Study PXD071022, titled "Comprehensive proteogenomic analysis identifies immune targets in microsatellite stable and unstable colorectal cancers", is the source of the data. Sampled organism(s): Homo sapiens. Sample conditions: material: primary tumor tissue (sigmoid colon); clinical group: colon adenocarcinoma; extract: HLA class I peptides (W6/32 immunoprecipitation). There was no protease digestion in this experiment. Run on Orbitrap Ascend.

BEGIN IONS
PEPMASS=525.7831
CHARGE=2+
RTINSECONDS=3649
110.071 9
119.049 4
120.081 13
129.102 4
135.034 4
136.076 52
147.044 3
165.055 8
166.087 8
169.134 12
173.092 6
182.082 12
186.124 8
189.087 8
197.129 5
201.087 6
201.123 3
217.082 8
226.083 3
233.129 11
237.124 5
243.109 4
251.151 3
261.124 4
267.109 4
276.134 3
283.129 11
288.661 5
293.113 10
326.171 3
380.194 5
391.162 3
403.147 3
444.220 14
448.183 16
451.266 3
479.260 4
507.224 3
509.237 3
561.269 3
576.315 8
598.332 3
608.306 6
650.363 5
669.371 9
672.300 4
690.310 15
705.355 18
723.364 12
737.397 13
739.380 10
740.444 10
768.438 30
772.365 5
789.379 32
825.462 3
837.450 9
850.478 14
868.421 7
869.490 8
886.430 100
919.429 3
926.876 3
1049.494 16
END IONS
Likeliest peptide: AELSAQIRY [95%]
Elemental formula: C46H75N13O15
Calculated mass: 1049.5506 Da
Share of listed intensity explained: 19%
Bond coverage: 5 of 8
Source protein: Mediator of RNA polymerase II transcription subunit 11 (MED11, Q9P086)
Protein positions: 61-69
Organism: Homo sapiens
Observed mass: 1049.552 Da
Ions assigned: immonium Y (136.076), a2 (173.092), y1 (182.082), b2 (201.087), y3 (451.266), y5 (650.363), y6 (737.397), y7 (850.478), b8 (869.490)
Likely interfering peptide: YPVEIHEY (2+), giving b2 (261.124), y3 (448.183), y4 (561.269), y5 (690.310), b6 (739.380), y6 (789.379), b7 (868.421), y7 (886.430)